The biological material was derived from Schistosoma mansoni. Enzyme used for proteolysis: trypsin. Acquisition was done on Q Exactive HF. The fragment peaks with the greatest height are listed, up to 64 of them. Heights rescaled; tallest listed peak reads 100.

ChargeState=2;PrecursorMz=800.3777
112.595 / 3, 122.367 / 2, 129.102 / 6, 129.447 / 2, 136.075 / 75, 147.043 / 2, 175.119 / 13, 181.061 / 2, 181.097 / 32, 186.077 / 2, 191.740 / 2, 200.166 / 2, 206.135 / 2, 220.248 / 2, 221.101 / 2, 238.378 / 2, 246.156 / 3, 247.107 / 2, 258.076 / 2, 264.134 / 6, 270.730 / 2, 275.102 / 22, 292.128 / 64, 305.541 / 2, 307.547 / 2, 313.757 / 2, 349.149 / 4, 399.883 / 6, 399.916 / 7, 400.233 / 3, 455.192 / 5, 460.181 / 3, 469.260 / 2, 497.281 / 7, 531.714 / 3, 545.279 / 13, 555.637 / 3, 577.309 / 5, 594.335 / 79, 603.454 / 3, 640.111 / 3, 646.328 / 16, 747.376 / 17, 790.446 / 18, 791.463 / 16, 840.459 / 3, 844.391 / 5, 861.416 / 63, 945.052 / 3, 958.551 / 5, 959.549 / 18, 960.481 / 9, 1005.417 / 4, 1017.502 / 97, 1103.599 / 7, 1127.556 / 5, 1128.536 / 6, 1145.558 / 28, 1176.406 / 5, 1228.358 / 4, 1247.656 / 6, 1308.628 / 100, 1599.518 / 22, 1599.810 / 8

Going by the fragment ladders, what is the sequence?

Given a precursor m/z of 800.3777 and a charge of 2+, the neutral mass equals 1598.741 Da.

y series (read from the C-terminus; start 19.018, water plus a proton):
y1 175.119: +156.101 = R
y2 246.156: +71.037 = A
y 545.279: +299.123 = an unread stretch
y 646.328: +101.049 = T
y 747.376: +101.048 = T
y 861.416: +114.040 = N
y 960.481: +99.065 = V
y 1017.502: +57.021 = G
y 1145.558: +128.056 = Q
y 1308.628: +163.070 = Y
Remaining mass between the last y ion and MH+: 291.12 = a gap, perhaps Q + Y

b series, reading in from the N-terminus, initial value a proton (1.007):
b2 292.128: +291.121 = a gap, perhaps Q + Y
b3 455.192: +163.064 = Y

Result: (291.121 Da)YQGVNTT(299.123 Da)AR, incomplete where a mass is shown.

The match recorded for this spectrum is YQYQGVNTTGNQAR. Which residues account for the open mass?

291.121: YQ, 291.122 by calculation
299.123: GNQ, 299.123 by calculation
Total: 1598.744 Da calculated, 1598.741 Da from the precursor.

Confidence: 99%
Explained peaks:
1308.628  y12
1017.502  y10
136.075  immonium Y
292.128  b2
861.416  y8
1145.558  y11
275.102  b2-NH3
747.376  y7
646.328  y6
175.119  y1
545.279  y5
960.481  y9
1128.536  y11-NH3
264.134  a2
844.391  y8-NH3
455.192  b3
1127.556  y11-H2O
349.149  internal-YQG
246.156  y2
Likely also present: GM(ox)M(ox)GSSGPAPVPPPAGR (2+, m/z 799.37): y4 400.233, y5 497.281, y6 594.335, y10 958.551